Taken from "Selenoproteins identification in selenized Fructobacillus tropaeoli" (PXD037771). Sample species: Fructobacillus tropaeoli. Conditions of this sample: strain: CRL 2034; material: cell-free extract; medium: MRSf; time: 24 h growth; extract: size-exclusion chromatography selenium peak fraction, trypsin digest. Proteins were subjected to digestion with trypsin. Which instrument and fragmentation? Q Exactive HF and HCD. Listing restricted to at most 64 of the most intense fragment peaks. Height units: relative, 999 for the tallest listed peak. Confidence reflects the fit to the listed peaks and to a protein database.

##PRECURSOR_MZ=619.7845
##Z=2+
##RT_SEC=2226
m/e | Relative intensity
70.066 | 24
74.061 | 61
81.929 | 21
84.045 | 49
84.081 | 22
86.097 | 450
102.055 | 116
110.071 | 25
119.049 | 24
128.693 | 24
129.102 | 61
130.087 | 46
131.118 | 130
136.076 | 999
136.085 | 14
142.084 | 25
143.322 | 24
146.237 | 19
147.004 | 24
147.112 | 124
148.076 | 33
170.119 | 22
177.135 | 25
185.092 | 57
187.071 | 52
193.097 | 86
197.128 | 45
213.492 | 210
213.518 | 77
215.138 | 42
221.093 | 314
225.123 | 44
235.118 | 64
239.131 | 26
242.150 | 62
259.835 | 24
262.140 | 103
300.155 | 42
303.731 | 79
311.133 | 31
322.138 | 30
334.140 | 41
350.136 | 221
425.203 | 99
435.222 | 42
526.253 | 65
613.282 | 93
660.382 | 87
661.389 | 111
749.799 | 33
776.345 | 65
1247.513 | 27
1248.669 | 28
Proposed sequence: YGEIYSTYDK
Reliability: almost certain, 99%
Chemical formula: C57H79N11O20
Calculated monoisotopic mass: 1237.5503 Da
Precursor error: +3.4 ppm
Matched intensity: 67%
Bond coverage: 8 of 9
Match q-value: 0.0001
Protein match: Lipid II isoglutaminyl synthase (glutamine-hydrolyzing) subunit MurT (murT, A0ABN9YR57)
Residues: 146-155
Order not fixed by the main ion series: Y1-G2
Ions assigned:
| m/z | ion |
|---|---|
| 74.061 | imm. T |
| 84.045 | imm. E-H2O |
| 84.081 | imm. K-NH3 |
| 86.097 | imm. L/I |
| 102.055 | imm. E |
| 129.102 | y1-H2O+ |
| 130.087 | y1-NH3+ |
| 136.076 | imm. Y |
| 147.112 | y1+ |
| 187.071 | int(GE) |
| 193.097 | a2+ |
| 221.093 | b2+ |
| 262.140 | y2+ |
| 300.155 | int(GEI) |
| 322.138 | a3+ |
| 350.136 | b3+ |
| 425.203 | y3+ |
| 526.253 | y4+ |
| 613.282 | y5+ |
| 776.345 | y6+ |